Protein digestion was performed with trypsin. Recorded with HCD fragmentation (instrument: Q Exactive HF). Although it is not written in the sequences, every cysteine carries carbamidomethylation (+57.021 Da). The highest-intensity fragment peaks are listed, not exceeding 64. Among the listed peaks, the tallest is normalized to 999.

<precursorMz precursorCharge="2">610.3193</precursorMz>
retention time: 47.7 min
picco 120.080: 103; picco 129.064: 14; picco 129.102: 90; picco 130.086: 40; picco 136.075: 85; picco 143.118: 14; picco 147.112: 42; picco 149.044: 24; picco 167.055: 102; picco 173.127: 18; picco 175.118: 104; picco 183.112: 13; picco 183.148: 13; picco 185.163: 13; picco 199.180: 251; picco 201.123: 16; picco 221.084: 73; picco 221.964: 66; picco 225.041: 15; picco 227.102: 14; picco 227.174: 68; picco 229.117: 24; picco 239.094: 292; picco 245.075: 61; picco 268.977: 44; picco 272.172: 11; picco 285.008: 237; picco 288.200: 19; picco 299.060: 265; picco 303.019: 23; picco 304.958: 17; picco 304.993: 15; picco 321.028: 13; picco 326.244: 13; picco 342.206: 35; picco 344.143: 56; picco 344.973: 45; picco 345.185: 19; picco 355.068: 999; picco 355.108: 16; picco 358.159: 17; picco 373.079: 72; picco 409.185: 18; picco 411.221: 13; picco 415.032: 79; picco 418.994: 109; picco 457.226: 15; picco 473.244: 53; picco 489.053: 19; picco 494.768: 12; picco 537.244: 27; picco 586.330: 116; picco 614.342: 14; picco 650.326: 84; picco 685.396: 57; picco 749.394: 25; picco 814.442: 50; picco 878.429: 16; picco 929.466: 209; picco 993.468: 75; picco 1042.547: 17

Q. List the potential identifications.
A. LLDEVIQSM[Oxidation]R
Assignment confidence: 99%
Competing matches: none close

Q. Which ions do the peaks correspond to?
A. y1 +R (175.118); y3 +SM[Oxidation] (409.185); y4 +Q (537.244); y5 +I (650.326); y6 +V (749.394); y7 +E (878.429); y8 +D (993.468); b2 +LL (227.174); y3-CH4SO (345.185); y4-CH4SO (473.244); y5-CH4SO (586.330); y6-CH4SO (685.396); y7-CH4SO (814.442); y8-CH4SO (929.466); y9-CH4SO (1042.547); a2 (199.180)

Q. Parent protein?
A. Exosome complex component RRP43 (Exosc8, Q9D753), residues 265 to 274.

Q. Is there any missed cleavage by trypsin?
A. No site was missed.

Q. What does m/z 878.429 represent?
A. m/z 878.429 represents y7, namely the last 7 residues (EVIQSMR), charge 1+.

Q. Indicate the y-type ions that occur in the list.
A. y1, y3, y4, y5, y6, y7 and y8.